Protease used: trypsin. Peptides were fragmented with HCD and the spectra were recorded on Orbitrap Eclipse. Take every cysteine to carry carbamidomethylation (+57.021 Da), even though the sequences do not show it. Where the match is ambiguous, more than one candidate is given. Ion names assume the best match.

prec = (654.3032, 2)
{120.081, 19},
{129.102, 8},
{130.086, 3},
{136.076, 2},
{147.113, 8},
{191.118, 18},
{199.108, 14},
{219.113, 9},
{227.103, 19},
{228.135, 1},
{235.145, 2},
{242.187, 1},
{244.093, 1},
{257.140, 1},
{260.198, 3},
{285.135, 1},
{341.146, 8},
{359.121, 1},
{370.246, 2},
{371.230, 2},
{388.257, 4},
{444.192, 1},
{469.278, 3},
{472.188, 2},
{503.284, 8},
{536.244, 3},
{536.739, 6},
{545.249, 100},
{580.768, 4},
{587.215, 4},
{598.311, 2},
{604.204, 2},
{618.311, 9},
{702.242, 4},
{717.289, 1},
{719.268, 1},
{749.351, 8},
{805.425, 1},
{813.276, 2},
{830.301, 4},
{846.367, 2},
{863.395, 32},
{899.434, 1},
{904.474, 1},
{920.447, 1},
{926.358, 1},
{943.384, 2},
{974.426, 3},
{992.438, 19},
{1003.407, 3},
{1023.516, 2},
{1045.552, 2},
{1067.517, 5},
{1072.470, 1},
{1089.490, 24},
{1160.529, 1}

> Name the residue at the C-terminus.
Lysine, written K.

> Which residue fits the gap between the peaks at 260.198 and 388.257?
The difference is 128.059, which corresponds to glutamine (Q), residue mass 128.059.

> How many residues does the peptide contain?
A total of 11 residues.

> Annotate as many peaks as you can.
imm. F = 120.081, y1-H2O = 129.102, y1-NH3 = 130.086, y1 = 147.113, a2 = 191.118, int(PE-CO) = 199.108, b2 = 219.113, int(PE) = 227.103, y2-H2O = 242.187, int(EN) = 244.093, y2 = 260.198, int(PEN) = 341.146, int(DDQ) = 359.121, y3-H2O = 370.246, y3-NH3 = 371.230, y3 = 388.257, int(PENM) = 472.188, y4 = 503.284, y9-H2O++ = 536.244, y9-NH3++ = 536.739, y9++ = 545.249, y10++ = 580.768, int(PENMD) = 587.215, y5 = 618.311, int(PENMDD) = 702.242, y6 = 749.351, y7-NH3 = 846.367, y7 = 863.395, y8-H2O = 974.426, y8 = 992.438, y9-NH3 = 1072.470, y9 = 1089.490, y10 = 1160.529

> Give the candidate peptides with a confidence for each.
FAPENMDDQIK
Estimated probability: 99%

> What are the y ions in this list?
y1, y2, y3, y4, y5, y6, y7, y8, y9 and y10.